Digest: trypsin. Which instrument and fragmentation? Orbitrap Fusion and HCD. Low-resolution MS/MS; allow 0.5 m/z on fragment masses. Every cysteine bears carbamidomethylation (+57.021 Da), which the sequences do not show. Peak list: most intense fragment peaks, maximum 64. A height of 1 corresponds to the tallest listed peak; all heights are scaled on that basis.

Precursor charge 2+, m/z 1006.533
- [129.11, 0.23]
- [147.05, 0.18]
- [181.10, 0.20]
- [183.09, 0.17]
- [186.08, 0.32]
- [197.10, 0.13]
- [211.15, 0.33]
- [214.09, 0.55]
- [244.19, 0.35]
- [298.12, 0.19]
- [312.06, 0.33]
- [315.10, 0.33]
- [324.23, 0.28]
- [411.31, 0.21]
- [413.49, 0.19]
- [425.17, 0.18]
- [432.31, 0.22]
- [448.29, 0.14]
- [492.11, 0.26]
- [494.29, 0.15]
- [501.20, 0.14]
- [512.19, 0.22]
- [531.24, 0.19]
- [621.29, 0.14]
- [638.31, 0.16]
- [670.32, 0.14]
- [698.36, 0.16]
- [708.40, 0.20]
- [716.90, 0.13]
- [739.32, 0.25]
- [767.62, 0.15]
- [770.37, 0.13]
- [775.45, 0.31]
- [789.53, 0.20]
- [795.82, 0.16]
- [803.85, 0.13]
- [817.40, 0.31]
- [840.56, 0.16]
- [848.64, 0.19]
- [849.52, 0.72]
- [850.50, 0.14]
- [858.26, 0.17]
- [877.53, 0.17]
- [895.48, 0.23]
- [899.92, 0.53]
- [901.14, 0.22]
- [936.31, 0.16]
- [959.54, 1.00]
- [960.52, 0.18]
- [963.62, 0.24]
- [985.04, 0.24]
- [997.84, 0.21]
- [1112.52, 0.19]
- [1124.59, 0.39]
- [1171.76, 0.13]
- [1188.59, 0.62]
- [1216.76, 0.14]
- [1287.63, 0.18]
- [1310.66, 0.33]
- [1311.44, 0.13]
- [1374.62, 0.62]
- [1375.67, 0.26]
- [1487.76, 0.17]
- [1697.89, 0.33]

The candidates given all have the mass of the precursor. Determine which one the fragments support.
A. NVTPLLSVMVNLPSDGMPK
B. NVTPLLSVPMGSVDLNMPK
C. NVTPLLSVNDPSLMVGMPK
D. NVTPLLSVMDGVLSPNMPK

Chosen: C (NVTPLLSVNDPSLMVGMPK).

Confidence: 0.99
Peak assignments: 147.05 y1, 244.19 y2, 432.31 y4, 531.24 y5, 775.45 y7, 959.54 y9, 1188.59 y11, 1287.63 y12, 1374.62 y13, 1487.76 y14, 1697.89 y16, 849.52 y16^2, 899.92 y17^2, 214.09 b2, 315.10 b3, 638.31 b6, 129.11 y1-H2O, 840.56 y16-H2O^2, 197.10 b2-NH3, 298.12 b3-NH3, 621.29 b6-NH3, 708.40 b7-NH3, 186.08 a2, 997.84 precursor-H2O^2, 960.52 y9 M+1, 1375.67 y13 M+1